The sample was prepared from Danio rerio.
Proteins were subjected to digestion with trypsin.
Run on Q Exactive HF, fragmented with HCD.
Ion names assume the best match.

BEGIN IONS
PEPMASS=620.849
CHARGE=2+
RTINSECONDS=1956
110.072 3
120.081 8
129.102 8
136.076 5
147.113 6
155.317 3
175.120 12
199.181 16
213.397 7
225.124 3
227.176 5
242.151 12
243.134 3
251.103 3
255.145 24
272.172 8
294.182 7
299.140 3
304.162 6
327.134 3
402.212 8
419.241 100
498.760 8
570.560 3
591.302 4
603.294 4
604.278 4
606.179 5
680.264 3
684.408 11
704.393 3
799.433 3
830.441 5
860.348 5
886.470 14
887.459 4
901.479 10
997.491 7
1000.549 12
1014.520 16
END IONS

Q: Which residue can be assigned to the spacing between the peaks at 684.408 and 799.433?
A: gap=115.025; residue=aspartate (D); residue mass=115.027

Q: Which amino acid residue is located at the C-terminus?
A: R, arginine.

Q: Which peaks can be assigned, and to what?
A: a2 at 199.181, y9 at 1014.520, y8 at 886.470, y1 at 175.120, y6 at 684.408, y9-H2O(2+) at 498.760, y9-NH3 at 997.491, y2 at 304.162, b2 at 227.176, y7 at 799.433

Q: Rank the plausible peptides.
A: IIQSDGPLIER (prob. 99%)